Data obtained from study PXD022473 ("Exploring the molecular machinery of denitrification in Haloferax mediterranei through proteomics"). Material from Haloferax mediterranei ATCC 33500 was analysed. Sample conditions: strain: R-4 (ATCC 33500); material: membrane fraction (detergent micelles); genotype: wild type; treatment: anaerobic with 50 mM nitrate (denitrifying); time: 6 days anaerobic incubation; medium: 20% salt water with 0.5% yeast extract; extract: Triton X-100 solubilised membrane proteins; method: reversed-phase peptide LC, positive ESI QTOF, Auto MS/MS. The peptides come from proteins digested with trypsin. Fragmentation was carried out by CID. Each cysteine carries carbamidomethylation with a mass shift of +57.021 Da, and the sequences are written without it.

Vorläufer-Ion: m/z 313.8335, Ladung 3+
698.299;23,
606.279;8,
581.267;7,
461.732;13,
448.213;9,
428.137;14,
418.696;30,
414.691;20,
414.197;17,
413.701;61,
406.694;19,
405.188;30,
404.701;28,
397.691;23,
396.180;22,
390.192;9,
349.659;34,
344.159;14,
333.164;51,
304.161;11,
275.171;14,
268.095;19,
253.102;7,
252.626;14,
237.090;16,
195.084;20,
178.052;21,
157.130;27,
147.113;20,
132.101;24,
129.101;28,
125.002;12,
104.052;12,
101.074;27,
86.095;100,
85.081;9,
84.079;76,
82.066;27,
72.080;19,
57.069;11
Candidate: LSVVIDGAK + a calcium ion in place of two protons (+37.947 Da) (site open) 0.90
Organism: Haloferax mediterranei
Peaks accounted for:
imm(V) 72.080
imm(L/I) 86.095
y1-H2O 129.101
y1 147.113
y3 275.171
y8-H2O 2+ 404.701
y8-NH3 2+ 405.188
y8 2+ 413.701
y4 428.137